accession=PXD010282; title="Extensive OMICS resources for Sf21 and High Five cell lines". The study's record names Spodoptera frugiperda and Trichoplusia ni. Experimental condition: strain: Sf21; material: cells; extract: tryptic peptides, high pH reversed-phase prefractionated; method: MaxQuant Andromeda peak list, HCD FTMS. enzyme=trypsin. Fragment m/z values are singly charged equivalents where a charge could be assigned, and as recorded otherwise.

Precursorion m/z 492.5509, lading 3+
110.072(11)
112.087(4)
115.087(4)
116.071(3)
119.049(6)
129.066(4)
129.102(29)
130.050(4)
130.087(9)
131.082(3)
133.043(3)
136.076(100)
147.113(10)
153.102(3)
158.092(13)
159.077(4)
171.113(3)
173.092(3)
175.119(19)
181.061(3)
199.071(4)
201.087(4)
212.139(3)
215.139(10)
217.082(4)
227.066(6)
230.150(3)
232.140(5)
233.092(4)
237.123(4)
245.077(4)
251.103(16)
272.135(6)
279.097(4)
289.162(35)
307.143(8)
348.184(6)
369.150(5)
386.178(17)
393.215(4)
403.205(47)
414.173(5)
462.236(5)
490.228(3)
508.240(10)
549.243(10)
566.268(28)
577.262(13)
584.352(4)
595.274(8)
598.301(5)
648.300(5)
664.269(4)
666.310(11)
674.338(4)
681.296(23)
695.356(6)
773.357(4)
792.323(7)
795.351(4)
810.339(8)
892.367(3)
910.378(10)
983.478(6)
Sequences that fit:
1) KTYDSAEDYNGGR [near certain]
Elemental formula: C61H90N18O25
Error: -1.1 ppm
Backbone bonds with an ion: 11 of 12
Measured neutral mass: 1474.631 Da
Identified fragments: [(112.087, "imm(R-NH3)"), (131.082, "internal SA-CO"), (136.076, "imm(Y)"), (158.092, "y1-NH3"), (159.077, "internal SA"), (173.092, "internal AE-CO"), (175.119, "y1"), (201.087, "internal AE"), (212.139, "b2-H2O"), (217.082, "internal ED-CO"), (227.066, "internal ED-H2O"), (230.150, "b2"), (232.140, "y2"), (245.077, "internal ED"), (251.103, "internal YD-CO"), (272.135, "y3-NH3"), (279.097, "internal YD"), (289.162, "y3"), (386.178, "y4-NH3"), (393.215, "b3"), (403.205, "y4"), (490.228, "b4-H2O"), (508.240, "b4"), (549.243, "y5-NH3"), (566.268, "y5"), (577.262, "b5-H2O"), (595.274, "b5"), (648.300, "b6-H2O"), (664.269, "y6-NH3"), (666.310, "b6"), (681.296, "y6"), (792.323, "y7-H2O"), (795.351, "b7"), (810.339, "y7"), (892.367, "b8-H2O"), (910.378, "b8")]